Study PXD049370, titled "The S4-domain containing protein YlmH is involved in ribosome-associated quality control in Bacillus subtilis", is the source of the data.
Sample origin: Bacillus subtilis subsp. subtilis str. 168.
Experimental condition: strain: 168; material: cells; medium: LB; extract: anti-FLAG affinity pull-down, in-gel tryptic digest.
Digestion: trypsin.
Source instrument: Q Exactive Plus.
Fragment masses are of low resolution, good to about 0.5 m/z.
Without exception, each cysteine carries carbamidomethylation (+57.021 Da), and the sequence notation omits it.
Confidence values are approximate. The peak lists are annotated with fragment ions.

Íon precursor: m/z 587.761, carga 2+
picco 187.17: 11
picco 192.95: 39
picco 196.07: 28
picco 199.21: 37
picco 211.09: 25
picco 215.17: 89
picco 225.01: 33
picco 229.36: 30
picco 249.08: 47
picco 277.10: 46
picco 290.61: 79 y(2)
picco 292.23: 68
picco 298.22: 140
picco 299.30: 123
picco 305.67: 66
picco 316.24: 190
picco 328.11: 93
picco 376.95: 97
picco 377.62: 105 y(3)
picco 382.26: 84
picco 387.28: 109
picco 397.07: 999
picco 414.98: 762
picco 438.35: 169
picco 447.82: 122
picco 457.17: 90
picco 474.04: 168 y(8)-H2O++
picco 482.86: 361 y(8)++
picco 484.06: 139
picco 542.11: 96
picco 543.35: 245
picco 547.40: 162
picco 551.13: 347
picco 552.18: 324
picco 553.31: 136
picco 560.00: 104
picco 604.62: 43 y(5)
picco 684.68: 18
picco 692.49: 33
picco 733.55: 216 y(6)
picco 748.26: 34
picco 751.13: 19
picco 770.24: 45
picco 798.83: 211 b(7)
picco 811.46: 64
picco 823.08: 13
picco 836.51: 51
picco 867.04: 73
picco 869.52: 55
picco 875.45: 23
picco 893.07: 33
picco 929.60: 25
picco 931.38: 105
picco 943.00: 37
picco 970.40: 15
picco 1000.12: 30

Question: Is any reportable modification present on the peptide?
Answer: Yes: cyclisation to pyroglutamate on the N-terminus.

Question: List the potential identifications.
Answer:
- (pyro)-QVACENISDR - 0.98

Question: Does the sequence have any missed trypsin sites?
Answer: Zero.

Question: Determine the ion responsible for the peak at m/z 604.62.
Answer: For m/z 604.62, the assignment is y(5): the last 5 residues (NISDR), charge 1+.

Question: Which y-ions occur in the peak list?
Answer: y2, y3, y5, y6 and y8.

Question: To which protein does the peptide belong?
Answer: 2-oxoisovalerate dehydrogenase subunit alpha (bfmBAA, P37940), residues 194 to 203.